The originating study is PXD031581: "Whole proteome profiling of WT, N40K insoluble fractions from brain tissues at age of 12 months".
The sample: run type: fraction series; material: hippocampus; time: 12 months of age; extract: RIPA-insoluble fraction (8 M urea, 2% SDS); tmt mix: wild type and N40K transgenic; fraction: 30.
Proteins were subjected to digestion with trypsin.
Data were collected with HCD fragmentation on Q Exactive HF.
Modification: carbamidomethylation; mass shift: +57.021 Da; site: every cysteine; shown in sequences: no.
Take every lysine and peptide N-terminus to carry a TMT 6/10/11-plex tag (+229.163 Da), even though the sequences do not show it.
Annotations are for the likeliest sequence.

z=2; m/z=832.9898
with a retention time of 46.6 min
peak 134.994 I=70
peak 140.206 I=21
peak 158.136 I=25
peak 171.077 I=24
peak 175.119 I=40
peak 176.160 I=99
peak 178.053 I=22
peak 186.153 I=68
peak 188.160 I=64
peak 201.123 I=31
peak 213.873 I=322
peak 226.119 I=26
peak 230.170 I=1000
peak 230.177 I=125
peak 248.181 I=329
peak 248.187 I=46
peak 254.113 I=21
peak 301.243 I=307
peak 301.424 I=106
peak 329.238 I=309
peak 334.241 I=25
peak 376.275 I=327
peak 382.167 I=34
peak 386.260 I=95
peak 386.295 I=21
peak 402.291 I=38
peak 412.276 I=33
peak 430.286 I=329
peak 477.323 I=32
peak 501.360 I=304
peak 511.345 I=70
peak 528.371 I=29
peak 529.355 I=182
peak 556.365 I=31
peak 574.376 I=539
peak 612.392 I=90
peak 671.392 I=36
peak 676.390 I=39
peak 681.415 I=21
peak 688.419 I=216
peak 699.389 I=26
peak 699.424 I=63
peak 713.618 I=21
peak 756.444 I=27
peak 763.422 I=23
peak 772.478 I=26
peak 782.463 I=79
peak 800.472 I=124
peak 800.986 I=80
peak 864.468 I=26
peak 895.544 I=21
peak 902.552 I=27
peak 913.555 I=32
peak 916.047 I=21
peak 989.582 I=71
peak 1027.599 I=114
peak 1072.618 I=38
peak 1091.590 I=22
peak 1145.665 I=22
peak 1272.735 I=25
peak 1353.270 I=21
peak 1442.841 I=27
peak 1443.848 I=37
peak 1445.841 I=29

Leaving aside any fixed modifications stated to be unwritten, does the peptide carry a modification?
Yes. Mods: oxidation on M4.

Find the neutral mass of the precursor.
The neutral mass is 1663.965 Da, from (m/z − 1.00728) × 2.

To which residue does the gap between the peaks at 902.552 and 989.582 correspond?
Gap of 87.030 observed, consistent with residue mass 87.032 for serine (S).

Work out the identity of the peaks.
internal TV: 201.123
intact tag: 230.170
a1: 301.243
b1: 329.238
y1: 376.275
a2: 402.291
b2-H2O: 412.276
b2: 430.286
y2: 477.323
a3: 501.360
b3-H2O: 511.345
b3: 529.355
y3-H2O: 556.365
y3: 574.376
b4-CH4SO: 612.392
y4-NH3: 671.392
b4: 676.390
y4: 688.419
b5-CH4SO: 699.424
b5: 763.422
b6-CH4SO: 800.472
precursor-CH4SO^2: 800.986
b6: 864.468
y6: 902.552
b7-CH4SO: 913.555
y7: 989.582
b8-CH4SO: 1027.599
y8-CH4SO: 1072.618
b8: 1091.590
y10-CH4SO: 1272.735

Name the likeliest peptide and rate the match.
{"VTVM(ox)STINPTK": "firm"}

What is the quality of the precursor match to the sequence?
The theoretical value, m/z 832.9865, yields a relative error of +4.0 ppm.

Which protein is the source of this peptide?
Serine/threonine-protein kinase PRP4 homolog (Prp4k, Q61136), residues 943 to 953; the same sequence is also encoded elsewhere (other genes: 2).

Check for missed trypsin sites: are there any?
The peptide contains none.